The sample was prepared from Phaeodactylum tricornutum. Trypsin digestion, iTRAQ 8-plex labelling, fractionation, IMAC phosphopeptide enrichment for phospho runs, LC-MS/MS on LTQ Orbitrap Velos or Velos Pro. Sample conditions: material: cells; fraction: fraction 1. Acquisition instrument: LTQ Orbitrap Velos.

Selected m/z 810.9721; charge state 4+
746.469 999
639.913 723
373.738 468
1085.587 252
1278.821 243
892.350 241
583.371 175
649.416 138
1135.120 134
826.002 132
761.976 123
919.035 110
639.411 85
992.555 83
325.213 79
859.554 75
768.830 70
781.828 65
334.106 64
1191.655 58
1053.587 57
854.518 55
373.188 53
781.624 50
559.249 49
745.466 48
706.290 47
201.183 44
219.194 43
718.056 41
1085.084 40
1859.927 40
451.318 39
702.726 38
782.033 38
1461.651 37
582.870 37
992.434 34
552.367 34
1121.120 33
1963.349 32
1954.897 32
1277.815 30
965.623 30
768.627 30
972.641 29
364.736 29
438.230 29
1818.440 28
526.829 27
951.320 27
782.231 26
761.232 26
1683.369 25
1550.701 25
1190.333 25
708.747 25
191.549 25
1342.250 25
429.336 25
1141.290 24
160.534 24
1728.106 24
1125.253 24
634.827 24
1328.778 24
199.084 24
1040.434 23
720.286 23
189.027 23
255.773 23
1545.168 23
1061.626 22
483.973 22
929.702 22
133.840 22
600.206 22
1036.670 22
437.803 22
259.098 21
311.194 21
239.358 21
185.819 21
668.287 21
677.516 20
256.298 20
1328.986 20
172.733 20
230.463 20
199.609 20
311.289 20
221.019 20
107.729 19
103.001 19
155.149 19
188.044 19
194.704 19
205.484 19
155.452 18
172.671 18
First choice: [+304.2054]-DK[+304.2054]ISLIPFQGEM[+15.9949]ADVLLPPTK[+304.2054], probability 99%
Elemental formula: C127[13C]21H246N33[15N]3O41S | Theoretical neutral mass: 3239.8608 Da | Precursor error: -0.4 ppm | Bond coverage: 16 of 20 | Measured neutral mass: 3239.859 Da
Assigned peaks: y3++ (325.21) | internal-GEM[+15.9949] (334.11) | y4-H2O++ (364.74) | internal-PFQ (373.19) | y4++ (373.74) | y1 (451.32) | b4++ (526.83) | y2 (552.37) | internal-PFQGE (559.25) | b5++ (583.37) | b6++ (639.91) | y3 (649.42) | internal-PFQGEM[+15.9949] (706.29) | y4 (746.47) | b8++ (761.98) | b9++ (826.00) | b10++ (854.52) | y5 (859.55) | b11++ (919.04) | b3 (965.62) | y6 (972.64) | b12++ (992.56) | b14++ (1085.59) | b15++ (1135.12) | b16++ (1191.66) | b6 (1278.82)